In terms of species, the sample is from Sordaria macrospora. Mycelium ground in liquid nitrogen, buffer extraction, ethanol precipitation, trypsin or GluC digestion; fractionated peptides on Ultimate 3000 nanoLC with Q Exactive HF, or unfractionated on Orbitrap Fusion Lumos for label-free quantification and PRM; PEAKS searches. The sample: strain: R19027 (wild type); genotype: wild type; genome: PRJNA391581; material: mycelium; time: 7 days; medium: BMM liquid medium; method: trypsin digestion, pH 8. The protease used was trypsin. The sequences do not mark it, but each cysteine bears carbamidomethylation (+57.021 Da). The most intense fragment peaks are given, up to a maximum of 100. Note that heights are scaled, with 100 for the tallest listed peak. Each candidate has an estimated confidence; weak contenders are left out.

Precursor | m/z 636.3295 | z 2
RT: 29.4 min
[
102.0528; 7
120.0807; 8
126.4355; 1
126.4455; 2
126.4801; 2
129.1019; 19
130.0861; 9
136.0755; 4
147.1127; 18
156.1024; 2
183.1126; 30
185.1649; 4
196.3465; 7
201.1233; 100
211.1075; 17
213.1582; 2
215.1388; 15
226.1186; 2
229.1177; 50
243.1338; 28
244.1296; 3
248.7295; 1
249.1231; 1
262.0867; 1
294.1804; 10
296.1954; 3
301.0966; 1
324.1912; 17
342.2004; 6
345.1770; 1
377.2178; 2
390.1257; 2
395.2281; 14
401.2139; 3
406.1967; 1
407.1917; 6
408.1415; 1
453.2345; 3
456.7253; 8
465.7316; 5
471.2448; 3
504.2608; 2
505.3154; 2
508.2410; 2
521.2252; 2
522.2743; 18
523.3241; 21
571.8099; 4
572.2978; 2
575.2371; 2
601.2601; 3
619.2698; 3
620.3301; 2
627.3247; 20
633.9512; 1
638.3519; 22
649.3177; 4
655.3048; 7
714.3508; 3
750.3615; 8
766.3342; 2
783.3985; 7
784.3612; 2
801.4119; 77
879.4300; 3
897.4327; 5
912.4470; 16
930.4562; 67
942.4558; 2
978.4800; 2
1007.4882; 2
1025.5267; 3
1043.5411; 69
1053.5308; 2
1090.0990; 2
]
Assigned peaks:
mz,ion
120.0807,imm F
129.1019,y1-18
130.0861,y1-17
136.0755,imm Y
147.1127,y1
185.1649,VL-28 internal
201.1233,a2
211.1075,b2-18
213.1582,VL internal
215.1388,LE-28 internal
229.1177,b2
243.1338,LE internal
244.1296,DK internal
249.1231,TF internal
294.1804,y2
324.1912,b3-18
342.2004,b3
345.1770,DKT internal
377.2178,y3-18
395.2281,y3
401.2139,y6(2+)
406.1967,LEY internal
407.1917,YDK internal
408.1415,EYD internal
453.2345,b4-18
456.7253,y7-18(2+)
465.7316,y7(2+)
471.2448,b4
505.3154,y4-18
508.2410,YDKT internal
521.2252,LEYD internal
522.2743,y8(2+)
523.3241,y4
571.8099,y9(2+)
627.3247,precursor-18(2+)
638.3519,y5
783.3985,y6-18
801.4119,y6
912.4470,y7-18
930.4562,y7
978.4800,b8
1025.5267,y8-18
1043.5411,y8
Interpretation: EVLEYDKTFK (near certain)
Modifications: none | Elemental formula: C59H90N12O19 | Calculated mass: 1270.6445 Da | Mass error: -0.1 ppm | Matched intensity: 85% | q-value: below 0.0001 | Protein match: Alkaline phosphatase (SMACR_01952, A0A8S8ZLL2) | Residues: 364-373